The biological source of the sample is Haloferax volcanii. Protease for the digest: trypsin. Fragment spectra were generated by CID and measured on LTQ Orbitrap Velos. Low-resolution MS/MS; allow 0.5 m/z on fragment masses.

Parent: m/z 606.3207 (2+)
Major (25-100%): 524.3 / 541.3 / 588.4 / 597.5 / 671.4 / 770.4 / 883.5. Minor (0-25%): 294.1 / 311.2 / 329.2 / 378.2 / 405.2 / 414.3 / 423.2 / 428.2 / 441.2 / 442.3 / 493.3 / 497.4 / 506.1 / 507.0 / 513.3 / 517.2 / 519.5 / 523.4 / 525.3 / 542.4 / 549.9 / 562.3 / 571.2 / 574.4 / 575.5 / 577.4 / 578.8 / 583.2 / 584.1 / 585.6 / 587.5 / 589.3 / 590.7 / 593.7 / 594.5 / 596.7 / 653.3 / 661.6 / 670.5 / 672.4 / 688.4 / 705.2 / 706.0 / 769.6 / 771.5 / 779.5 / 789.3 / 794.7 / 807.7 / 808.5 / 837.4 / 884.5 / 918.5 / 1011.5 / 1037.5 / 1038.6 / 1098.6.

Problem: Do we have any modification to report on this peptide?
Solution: Yes, as follows: oxidation on M9.

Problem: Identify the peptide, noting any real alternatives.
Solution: ISQLVFTEM(+15.99)K, confident

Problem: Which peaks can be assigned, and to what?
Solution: 671.4: y5; 770.4: y6; 597.5: prec-H2O++; 524.3: y4; 541.3: b5; 883.5: y7; 497.4: y8-H2O++; 672.4: y5 iso1; 442.3: b4; 1011.5: y8; 688.4: b6; 423.2: y3; 549.9: y9++; 329.2: b3; 884.5: y7 iso1; 513.3: a5; 311.2: b3-H2O; 653.3: y5-H2O; 523.4: b5-H2O; 1098.6: y9; 525.3: y4 iso1; 542.4: b5 iso1; 405.2: y3-H2O; 294.1: y2; 1037.5: a9; 414.3: a4; 918.5: b8

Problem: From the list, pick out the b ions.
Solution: b3, b4, b5, b6 and b8.